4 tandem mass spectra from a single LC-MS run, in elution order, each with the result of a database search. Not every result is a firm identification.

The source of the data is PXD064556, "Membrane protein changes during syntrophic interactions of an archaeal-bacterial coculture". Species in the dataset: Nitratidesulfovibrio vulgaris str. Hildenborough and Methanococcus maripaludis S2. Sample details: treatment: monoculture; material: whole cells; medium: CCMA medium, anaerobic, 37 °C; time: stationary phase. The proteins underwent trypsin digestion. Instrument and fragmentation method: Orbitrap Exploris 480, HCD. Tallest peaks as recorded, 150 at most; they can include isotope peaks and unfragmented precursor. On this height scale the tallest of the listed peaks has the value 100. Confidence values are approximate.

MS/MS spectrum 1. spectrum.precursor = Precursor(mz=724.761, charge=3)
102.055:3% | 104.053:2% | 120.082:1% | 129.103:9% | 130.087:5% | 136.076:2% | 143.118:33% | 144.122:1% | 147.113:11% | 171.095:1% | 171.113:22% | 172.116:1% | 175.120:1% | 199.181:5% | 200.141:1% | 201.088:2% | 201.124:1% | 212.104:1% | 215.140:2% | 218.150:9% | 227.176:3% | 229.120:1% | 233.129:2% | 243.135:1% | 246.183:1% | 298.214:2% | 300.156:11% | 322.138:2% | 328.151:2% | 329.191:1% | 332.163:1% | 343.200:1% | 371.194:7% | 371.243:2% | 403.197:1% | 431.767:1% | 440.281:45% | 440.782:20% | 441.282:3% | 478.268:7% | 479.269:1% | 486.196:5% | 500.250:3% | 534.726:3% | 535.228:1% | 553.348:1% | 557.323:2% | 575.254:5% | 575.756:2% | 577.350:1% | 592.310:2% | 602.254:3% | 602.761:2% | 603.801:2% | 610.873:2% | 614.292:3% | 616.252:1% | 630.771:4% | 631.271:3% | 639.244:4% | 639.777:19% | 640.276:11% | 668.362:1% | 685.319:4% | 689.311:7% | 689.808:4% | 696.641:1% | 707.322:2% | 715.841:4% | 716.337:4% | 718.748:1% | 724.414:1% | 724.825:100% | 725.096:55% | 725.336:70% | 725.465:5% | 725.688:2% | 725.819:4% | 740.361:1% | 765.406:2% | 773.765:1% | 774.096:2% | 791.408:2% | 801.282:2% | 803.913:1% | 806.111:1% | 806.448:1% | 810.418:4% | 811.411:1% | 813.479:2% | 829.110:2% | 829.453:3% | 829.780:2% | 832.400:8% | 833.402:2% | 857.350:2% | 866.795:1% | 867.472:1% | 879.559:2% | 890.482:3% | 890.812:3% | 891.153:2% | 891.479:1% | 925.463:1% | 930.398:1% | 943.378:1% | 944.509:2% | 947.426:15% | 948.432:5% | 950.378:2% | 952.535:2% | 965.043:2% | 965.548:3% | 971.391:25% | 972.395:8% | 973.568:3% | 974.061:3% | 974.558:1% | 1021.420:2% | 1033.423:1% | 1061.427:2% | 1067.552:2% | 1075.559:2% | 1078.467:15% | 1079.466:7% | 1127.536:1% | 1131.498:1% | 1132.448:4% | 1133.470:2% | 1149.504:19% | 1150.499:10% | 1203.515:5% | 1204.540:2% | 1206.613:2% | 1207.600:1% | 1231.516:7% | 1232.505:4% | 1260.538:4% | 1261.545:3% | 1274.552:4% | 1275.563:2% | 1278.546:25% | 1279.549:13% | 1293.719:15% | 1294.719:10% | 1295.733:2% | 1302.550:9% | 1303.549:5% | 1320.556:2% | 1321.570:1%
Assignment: IIAATNRPDILDPAILRPGR 85%
Monoisotopic mass: 2171.2539 Da | Share of listed intensity explained: 14% | Neutral mass: 2171.261 Da | Order taken from the database: A4-D9, I10-D12, P13-R17, P18-G19
Marked peaks: 175.120 y1, 199.181 a2, 227.176 b2, 298.214 b3, 329.191 y3, 431.767 y8-NH3 2+, 440.281 y8 2+, 440.782 y8 2+ iso1, 441.282 y8 2+ iso2, 610.873 y11 2+, 879.559 y8, 952.535 b9, 965.043 y18-NH3 2+, 965.548 y18-NH3 2+ iso1, 1293.719 b12, 1294.719 b12 iso1, 1295.733 b12 iso2
Likely also present: EIMMMQKWPVR (2+, m/z 724.87): 243.135 b2, 371.243 y3, 557.323 y4, 813.479 y6, 1075.559 y8

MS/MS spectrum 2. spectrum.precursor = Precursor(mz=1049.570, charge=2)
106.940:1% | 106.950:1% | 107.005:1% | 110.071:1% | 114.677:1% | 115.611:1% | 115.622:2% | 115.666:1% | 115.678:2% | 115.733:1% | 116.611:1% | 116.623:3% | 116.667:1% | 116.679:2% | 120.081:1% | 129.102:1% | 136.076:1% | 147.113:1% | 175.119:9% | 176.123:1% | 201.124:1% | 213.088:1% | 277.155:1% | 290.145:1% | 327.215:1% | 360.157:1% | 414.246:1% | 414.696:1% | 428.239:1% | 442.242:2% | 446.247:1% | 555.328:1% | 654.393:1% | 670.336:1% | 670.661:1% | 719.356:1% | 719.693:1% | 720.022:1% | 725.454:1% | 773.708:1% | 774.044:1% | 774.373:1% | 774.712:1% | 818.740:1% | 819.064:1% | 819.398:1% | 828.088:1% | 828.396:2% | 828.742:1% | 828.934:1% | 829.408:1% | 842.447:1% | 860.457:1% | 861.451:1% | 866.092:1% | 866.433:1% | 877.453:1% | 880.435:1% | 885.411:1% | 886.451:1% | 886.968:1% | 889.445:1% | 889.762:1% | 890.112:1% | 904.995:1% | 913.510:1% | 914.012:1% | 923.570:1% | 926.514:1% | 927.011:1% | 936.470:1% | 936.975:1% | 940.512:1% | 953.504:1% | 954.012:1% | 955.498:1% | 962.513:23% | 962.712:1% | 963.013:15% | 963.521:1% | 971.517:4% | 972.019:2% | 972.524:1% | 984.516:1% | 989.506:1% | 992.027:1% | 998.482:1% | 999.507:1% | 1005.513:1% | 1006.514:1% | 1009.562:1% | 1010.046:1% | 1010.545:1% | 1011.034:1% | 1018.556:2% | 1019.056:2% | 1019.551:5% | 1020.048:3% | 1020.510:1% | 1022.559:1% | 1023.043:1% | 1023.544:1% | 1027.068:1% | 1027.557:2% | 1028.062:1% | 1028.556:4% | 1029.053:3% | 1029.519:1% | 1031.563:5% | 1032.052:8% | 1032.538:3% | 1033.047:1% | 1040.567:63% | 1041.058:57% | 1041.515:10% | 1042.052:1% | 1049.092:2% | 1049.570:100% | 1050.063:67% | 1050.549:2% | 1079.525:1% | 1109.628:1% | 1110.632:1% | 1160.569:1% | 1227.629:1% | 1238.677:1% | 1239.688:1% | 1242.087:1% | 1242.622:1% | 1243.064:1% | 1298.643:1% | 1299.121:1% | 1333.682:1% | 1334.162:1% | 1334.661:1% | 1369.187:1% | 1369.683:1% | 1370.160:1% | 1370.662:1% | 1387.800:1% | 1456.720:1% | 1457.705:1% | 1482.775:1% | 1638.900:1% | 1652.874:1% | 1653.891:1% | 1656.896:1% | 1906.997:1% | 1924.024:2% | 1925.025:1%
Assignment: GLRDLVAVVGEEALTERDR 90%
Monoisotopic mass: 2097.1178 Da | Share of listed intensity explained: 64% | Neutral mass: 2097.125 Da | Order taken from the database: G1-R3, A7-V9, G10-E11, A13-E16
Marked peaks: 175.119 y1, 176.123 y1 iso1, 290.145 y2, 327.215 b3, 414.246 a4, 428.239 y3-H2O, 442.242 b4, 446.247 y3, 555.328 b5, 654.393 b6, 842.447 y7-H2O, 860.457 y7, 877.453 y16-H2O 2+, 886.451 y16 2+, 904.995 b17 2+, 923.570 b9, 953.504 b18-H2O 2+, 954.012 b18-H2O 2+ iso1, 955.498 y17-H2O 2+, 962.513 b18 2+, 963.013 b18 2+ iso1, 963.521 b18 2+ iso2, 989.506 y8, 1040.567 prec-H2O 2+, 1049.570 prec 2+, 1050.063 prec 2+ iso1, 1109.628 b11, 1110.632 b11 iso1, 1238.677 b12, 1239.688 b12 iso1, 1638.900 y15-H2O, 1652.874 b16, 1653.891 b16 iso1, 1656.896 y15, 1906.997 b18-NH3, 1924.024 b18, 1925.025 b18 iso1

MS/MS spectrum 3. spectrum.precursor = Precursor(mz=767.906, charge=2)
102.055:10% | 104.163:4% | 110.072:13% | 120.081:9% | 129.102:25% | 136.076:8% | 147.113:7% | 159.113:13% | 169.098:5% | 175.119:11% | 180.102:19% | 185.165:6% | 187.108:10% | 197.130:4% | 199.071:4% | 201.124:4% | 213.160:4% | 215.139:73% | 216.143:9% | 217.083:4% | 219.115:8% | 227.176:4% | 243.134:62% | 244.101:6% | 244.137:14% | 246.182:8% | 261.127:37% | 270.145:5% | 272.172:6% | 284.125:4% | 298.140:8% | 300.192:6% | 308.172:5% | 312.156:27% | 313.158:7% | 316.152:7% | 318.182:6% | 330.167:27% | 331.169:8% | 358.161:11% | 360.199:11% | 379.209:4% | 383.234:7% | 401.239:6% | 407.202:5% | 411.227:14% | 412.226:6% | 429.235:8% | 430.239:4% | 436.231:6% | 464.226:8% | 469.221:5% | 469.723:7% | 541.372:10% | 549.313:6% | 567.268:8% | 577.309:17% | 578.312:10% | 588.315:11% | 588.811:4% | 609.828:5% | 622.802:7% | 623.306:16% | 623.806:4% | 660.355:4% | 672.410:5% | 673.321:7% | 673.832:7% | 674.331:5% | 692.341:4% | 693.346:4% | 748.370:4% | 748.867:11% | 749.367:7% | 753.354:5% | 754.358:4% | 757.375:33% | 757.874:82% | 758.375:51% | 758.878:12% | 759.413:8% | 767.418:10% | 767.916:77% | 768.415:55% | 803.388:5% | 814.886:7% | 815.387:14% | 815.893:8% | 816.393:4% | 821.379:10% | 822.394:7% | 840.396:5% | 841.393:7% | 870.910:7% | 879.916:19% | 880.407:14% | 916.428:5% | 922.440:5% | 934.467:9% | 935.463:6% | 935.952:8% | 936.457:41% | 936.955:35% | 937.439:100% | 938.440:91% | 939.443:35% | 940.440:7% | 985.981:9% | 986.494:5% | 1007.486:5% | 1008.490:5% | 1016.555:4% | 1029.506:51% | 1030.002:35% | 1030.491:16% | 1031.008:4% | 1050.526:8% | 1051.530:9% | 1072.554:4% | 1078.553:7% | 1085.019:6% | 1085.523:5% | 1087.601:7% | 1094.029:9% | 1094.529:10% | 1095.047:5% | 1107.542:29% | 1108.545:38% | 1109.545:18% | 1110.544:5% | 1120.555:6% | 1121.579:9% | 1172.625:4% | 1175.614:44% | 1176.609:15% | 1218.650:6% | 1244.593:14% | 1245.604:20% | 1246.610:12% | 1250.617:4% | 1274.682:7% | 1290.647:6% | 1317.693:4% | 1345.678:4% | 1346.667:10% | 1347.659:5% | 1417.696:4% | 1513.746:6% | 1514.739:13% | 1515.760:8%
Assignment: IM(ox)VPGSFDMPLAIK 90%
Monoisotopic mass: 1533.7935 Da | Share of listed intensity explained: 10% | Neutral mass: 1533.797 Da | Order taken from the database: I1-M2, G5-F7, P10-I13
Marked peaks: 120.081 imm(F), 129.102 y1-H2O, 147.113 y1, 197.130 b2-CH4SO, 261.127 b2, 360.199 b3, 541.372 y5, 588.315 y11 2+, 588.811 y11 2+ iso1, 672.410 y6, 748.370 b7, 1078.553 y10, 1175.614 y11, 1176.609 y11 iso1, 1274.682 y12
Likely also present: IESVLEDPATHGIPSWMFNR (3+, m/z 767.05): 175.119 y1, 243.134 b2, 330.167 b3, 429.235 b4, 436.231 y3, 567.268 y4, 753.354 y5, 937.439 y7, 1050.526 y8, 1107.542 y9, 1244.593 y10, 1513.746 y13

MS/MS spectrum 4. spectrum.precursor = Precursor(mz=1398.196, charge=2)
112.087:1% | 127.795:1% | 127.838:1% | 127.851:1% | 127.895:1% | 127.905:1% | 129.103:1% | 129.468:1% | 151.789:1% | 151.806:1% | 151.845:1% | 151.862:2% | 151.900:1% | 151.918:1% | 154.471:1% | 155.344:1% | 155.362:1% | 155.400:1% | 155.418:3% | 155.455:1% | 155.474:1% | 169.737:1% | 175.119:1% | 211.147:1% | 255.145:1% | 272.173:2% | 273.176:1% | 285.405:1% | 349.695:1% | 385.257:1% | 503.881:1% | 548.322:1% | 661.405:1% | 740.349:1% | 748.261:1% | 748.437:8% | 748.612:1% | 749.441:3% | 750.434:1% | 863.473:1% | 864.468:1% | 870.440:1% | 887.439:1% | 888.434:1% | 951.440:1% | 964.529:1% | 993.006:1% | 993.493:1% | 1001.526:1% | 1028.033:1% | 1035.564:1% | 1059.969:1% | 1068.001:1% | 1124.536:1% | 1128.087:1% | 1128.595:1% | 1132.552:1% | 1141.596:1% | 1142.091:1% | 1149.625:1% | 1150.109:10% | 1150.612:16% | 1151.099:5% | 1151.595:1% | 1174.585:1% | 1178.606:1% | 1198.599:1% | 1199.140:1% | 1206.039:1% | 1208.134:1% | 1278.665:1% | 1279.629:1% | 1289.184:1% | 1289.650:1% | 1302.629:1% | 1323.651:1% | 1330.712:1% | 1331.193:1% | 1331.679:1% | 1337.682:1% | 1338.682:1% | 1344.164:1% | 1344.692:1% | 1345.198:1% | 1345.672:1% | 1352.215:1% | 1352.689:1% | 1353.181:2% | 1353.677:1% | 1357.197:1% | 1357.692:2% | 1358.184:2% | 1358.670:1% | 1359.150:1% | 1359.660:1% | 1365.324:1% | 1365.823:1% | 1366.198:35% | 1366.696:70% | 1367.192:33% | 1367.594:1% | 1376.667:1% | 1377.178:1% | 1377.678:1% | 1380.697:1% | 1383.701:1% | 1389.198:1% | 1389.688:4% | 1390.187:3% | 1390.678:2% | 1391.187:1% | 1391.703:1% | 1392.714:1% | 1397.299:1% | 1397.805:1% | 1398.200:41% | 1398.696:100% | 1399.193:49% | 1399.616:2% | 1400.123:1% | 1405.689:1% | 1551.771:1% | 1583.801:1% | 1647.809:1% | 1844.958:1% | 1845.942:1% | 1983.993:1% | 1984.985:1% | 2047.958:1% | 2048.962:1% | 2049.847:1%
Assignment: AM(ox)YDGIQRPLNEIENATDSIYIPR 60%
Neutral mass: 2794.377 Da
Marked peaks: 112.087 imm(R-NH3), 175.119 y1, 255.145 y2-NH3, 272.173 y2, 273.176 y2 iso1, 385.257 y3, 548.322 y4, 661.405 y5, 748.437 y6, 749.441 y6 iso1, 863.473 y7, 887.439 b8-CH4SO, 951.440 b8, 964.529 y8, 1035.564 y9, 1068.001 b19 2+, 1124.536 b20 2+, 1132.552 y10-NH3, 1141.596 y20-NH3 2+, 1142.091 y20-NH3 2+ iso1, 1150.109 y20 2+, 1150.612 y20 2+ iso1, 1198.599 y21-H2O 2+, 1302.629 b23-NH3 2+, 1389.198 prec-H2O 2+, 1389.688 prec-NH3 2+, 1390.187 prec-NH3 2+ iso1, 1390.678 prec-NH3 2+ iso2, 1391.187 prec-NH3 2+ iso3, 1844.958 y16, 1983.993 y17-NH3, 1984.985 y17-NH3 iso1, 2047.958 b18, 2048.962 b18 iso1